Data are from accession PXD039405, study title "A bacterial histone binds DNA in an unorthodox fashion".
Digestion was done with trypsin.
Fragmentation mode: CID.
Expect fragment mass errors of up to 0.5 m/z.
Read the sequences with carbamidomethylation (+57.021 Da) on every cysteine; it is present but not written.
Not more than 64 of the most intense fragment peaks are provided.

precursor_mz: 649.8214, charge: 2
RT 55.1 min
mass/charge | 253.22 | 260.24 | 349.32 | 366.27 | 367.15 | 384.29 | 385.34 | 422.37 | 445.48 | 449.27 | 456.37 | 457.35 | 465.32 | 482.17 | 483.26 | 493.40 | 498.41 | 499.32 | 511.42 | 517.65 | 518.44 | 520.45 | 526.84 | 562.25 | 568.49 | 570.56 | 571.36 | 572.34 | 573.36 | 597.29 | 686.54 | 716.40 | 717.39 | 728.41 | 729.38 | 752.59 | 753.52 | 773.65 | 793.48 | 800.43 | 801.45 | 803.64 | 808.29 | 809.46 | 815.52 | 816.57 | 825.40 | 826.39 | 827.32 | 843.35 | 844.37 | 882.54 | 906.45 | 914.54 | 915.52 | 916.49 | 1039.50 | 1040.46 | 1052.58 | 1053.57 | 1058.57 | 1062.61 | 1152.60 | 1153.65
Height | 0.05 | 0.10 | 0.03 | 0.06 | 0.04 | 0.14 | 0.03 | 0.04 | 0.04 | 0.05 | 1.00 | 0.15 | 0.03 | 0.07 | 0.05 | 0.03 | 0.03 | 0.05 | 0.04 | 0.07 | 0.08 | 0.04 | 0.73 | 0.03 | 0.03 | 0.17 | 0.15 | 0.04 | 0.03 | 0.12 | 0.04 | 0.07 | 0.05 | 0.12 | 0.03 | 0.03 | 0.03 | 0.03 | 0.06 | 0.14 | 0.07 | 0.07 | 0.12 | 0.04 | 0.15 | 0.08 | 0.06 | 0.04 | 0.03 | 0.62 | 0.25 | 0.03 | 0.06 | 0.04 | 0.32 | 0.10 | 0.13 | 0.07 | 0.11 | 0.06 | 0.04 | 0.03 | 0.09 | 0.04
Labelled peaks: 260.24 y2 | 366.27 b3-H2O | 384.29 b3 | 385.34 b3 iso1 | 456.37 y4 | 457.35 y4 iso1 | 499.32 b4 | 526.84 y9++ | 571.36 y5 | 572.34 y5 iso1 | 686.54 y6 | 728.41 b6 | 729.38 b6 iso1 | 800.43 y7 | 801.45 y7 iso1 | 825.40 b7-H2O | 843.35 b7 | 844.37 b7 iso1 | 915.52 y8 | 916.49 y8 iso1 | 1039.50 b9 | 1040.46 b9 iso1 | 1052.58 y9 | 1053.57 y9 iso1 | 1152.60 b10 | 1153.65 b10 iso1
Call: FVHDNDDPVLK (very strong, 99%)
PTMs: none
Theoretical neutral mass: 1297.6303 Da
Precursor error: -1.6 ppm
Explained intensity: 69%
Cleavages seen: 8 of 10
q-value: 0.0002
Protein: ABC transporter (B9G79_08140, A0A1Z3N7T1)
Residues: 357-367